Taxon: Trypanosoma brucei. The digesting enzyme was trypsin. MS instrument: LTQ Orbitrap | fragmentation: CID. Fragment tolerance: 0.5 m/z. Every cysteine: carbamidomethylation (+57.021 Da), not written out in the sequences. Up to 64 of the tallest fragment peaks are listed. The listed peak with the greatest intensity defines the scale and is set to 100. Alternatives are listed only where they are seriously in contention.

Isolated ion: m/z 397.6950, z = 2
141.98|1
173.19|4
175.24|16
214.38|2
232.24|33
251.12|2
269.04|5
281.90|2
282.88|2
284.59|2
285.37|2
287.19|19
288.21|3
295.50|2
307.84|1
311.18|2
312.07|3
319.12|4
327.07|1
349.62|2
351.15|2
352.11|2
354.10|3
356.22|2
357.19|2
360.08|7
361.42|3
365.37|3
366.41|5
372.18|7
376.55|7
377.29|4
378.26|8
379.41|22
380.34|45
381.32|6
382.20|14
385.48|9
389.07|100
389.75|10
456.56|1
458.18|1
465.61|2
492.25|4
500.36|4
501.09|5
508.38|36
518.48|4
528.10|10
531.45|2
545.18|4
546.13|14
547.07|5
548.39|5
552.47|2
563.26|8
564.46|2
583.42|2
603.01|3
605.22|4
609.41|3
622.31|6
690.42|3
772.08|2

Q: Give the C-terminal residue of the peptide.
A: R = arginine.

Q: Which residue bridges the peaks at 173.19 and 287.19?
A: The observed gap, 114.00, agrees with the residue mass of asparagine (N), 114.04.

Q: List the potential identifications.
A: DGNLYGR (0.85); another sequence or form (0.15)

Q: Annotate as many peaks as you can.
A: 389.07 precursor-H2O²⁺ | 508.38 y4 | 232.24 y2 | 287.19 b3 | 175.24 y1 | 382.20 b4-H2O | 378.26 y3-NH3 | 563.26 b5 | 173.19 b2 | 377.29 y3-H2O | 564.46 b5 iso1

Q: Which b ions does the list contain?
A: b2, b3 and b5.

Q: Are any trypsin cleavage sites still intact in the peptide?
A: No missed sites.

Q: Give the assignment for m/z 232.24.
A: It is y2 at m/z 232.24: the last 2 residues (GR), charge 1+.

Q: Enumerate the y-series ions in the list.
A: y1, y2 and y4.